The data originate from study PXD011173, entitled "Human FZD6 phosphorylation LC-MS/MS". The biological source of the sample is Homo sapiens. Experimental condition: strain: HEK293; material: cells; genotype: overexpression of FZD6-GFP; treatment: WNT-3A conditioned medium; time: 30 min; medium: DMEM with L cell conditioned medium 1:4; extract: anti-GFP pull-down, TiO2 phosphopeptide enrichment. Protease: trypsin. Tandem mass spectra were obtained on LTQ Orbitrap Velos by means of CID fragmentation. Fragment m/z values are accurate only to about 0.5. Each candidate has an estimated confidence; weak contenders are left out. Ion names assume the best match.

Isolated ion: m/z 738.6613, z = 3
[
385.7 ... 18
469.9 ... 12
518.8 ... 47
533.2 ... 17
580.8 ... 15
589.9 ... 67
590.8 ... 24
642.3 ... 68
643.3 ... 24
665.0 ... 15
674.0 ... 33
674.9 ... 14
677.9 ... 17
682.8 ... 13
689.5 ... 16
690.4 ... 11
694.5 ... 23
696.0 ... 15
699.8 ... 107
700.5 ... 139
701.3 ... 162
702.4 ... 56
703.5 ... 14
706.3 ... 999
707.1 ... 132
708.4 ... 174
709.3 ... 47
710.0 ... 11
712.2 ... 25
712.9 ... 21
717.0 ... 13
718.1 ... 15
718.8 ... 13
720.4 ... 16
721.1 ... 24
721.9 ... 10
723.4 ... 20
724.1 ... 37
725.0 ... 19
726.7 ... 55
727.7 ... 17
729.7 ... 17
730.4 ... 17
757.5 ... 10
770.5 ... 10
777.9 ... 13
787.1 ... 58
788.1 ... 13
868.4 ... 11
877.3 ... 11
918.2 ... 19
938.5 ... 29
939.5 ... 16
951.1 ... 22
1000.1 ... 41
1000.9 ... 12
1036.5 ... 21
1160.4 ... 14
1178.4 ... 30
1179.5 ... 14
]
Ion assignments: no ion series assigned
Interpretation: no peptide assigned